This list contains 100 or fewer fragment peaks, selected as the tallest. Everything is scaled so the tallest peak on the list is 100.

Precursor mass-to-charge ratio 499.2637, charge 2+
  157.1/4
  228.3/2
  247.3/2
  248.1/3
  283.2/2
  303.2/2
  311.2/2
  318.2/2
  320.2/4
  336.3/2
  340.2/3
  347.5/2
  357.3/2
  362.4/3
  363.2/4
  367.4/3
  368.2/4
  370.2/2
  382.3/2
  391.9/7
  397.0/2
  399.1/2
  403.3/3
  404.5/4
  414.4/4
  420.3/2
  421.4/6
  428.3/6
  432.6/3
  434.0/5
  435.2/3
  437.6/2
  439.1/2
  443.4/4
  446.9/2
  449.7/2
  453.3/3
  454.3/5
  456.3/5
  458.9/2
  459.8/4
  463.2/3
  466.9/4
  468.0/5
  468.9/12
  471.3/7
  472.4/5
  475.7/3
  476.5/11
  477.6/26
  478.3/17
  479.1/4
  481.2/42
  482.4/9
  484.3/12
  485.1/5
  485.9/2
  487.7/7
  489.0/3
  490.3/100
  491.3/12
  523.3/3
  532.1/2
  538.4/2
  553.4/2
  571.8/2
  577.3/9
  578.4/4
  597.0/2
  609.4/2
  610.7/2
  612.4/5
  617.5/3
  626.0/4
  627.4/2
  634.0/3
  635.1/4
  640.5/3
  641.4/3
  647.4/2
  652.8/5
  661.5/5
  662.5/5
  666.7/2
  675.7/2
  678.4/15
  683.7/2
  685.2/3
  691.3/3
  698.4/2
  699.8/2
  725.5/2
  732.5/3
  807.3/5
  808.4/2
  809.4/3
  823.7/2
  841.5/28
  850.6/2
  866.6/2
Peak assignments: 248.1 -> y2+, 363.2 -> y3+, 476.5 -> y4+, 577.3 -> y5+, 678.4 -> y6+, 841.5 -> y7+, 157.1 -> b1+, 320.2 -> b2+, 403.3 -> b3-H2O+, 617.5 -> b5-H2O+, 490.3 -> precursor-H2O++, 578.4 -> y5+ iso1
Suggested sequence: [Carbamyl]-IYTTLDTK
Estimated probability: 85%
Chemical formula: C44H72N10O16; Monoisotopic mass: 996.5128 Da; Intensity explained: 33%; Bond coverage: 6 of 7; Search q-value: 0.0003; Precursor neutral mass: 996.513 Da

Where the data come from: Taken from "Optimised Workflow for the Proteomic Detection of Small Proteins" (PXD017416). Sample: Bacillus subtilis subsp. subtilis str. 168. The sample: strain: 168 trp+; material: cells; extract: Lys-C digest; method: LTQ Orbitrap Elite, CID. Peptides were fragmented with CID. Fragment masses are of low resolution, good to about 0.5 m/z.